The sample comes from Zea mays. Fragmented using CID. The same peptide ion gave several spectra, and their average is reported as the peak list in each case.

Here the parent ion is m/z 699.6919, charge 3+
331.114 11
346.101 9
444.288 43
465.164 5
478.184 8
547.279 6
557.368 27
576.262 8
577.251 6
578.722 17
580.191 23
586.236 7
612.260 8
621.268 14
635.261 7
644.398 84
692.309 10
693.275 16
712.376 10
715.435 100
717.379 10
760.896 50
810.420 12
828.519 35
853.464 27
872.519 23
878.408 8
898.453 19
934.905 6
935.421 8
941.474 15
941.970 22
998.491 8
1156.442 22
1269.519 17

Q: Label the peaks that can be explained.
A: 444.288 is y4; 557.368 is y5; 644.398 is y6; 715.435 is y7; 828.519 is y8; 712.376 is y13++; 760.896 is y14++; 810.420 is y15++; 941.474 is y17++; 998.491 is y18++; 331.114 is b3; 478.184 is b4; 577.251 is b5; 1156.442 is b10; 578.722 is b10++; 1269.519 is b11; 635.261 is b11++; 465.164 is PHDD internal; 580.191 is PHDDD internal; 693.275 is PHDDDI internal; 941.970 is y17++ isotope

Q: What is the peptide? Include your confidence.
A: TNDFVPHDDDILASILVGR (prob. 99%)

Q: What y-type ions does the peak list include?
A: y4, y5, y6, y7, y8, y13, y14, y15, y17 and y18.